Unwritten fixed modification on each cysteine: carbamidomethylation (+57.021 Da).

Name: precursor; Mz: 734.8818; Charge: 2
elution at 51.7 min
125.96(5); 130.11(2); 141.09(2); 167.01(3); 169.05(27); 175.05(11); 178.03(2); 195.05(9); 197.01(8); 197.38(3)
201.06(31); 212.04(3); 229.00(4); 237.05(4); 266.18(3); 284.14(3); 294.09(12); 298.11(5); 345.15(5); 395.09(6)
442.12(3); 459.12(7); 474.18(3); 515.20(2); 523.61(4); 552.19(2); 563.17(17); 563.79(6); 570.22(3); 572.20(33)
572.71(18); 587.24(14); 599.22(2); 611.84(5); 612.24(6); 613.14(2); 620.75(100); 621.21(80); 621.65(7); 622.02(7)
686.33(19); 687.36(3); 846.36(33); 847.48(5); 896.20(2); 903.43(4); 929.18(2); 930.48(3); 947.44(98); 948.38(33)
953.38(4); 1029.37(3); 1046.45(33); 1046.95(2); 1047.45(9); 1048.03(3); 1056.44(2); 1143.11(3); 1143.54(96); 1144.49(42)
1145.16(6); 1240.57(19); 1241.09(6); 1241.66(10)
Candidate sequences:
#1 DIPPVTCVQNGLR [almost certain]
Modified residues: only the fixed ones; Calculated mass: 1467.7504 Da; Backbone bonds with an ion: 10 of 12; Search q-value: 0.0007; Observed mass: 1467.749 Da; Peptide ends: one end was not made by the enzyme
Matched peaks: 620.75 y11 2+; 947.44 y8; 1143.54 y10; 1144.49 y10 iso1; 846.36 y7; 572.20 y10 2+; 948.38 y8 iso1; 1046.45 y9; 201.06 a2; 686.33 y6; 1240.57 y11; 563.17 y10-H2O 2+; 587.24 y5; 175.05 y1; 459.12 y4; 395.09 a4; 847.48 y7 iso1; 345.15 y3; 298.11 a3; 229.00 b2; 687.36 y6 iso1; 930.48 y8-NH3; 570.22 y5-NH3; 1029.37 y9-NH3; 474.18 y8 2+; 442.12 y4-NH3

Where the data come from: The peptides come from proteins digested with trypsin. Precursor fragmentation: HCD. Fragment tolerance: 0.5 m/z.